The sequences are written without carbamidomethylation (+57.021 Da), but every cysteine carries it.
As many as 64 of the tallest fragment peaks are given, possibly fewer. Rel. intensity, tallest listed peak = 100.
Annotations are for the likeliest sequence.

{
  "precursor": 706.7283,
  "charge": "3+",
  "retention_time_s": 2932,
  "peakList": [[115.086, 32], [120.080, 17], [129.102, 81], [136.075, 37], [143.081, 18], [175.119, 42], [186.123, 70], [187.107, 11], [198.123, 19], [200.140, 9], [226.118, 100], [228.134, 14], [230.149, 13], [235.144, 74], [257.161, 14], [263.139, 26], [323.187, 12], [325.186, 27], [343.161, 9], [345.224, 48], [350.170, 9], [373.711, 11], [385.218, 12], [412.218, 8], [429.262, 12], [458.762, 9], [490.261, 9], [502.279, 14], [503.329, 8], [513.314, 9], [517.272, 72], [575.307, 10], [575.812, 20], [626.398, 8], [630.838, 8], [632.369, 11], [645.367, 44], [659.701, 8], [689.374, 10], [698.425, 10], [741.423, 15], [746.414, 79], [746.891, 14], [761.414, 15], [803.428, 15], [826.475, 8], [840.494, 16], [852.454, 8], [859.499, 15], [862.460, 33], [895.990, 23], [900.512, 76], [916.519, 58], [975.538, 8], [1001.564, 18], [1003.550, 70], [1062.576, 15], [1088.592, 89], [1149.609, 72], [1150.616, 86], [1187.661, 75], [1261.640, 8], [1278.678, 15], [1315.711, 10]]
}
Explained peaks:
y1 +R 175.119
y3 +AV 345.224
y5 +GD 517.272
y6 +K 645.367
y6^2 323.187
y7 +T 746.414
y7^2 373.711
y8 +L 859.499
y9 +G 916.519
y9^2 458.762
y10 +S 1003.550
y10^2 502.279
y11 +F 1150.616
y11^2 575.812
y12 +Q 1278.678
y13^2 +V 689.374
y14^2 +D 746.891
y15^2 +L 803.428
y17^2 +GK 895.990
b2 +AA 143.081
b5 +GKG 385.218
b6 +K 513.314
b6^2 257.161
b7 +L 626.398
b8 +D 741.423
b9 +V 840.494
y12-17 1261.640
y12-18^2 630.838
a2 115.086
GK internal 186.123
VQ-28 internal 200.140
VQ internal 228.134
TK internal 230.149
DVQ internal 343.161
immonium F 120.080
Candidates:
1) AAGKGKLDVQFSGLTKGDAVR	99%
Modifications: none | Molecular formula: C92H156N28O29 | Error: +1.8 ppm | Explained intensity: 51% | Taxon: Homo sapiens | Stretches of unproven order: G3-K4, G17-D18, A19-V20

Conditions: The sample was obtained from Homo sapiens. Sample conditions: clinical group: histologically normal; time: adult; material: gallbladder; extract: basic reversed-phase peptide fractionation; method: basic reversed-phase fractionation, LTQ Orbitrap Elite; fraction: 12. The proteins were cleaved with trypsin. Which fragmentation method? HCD.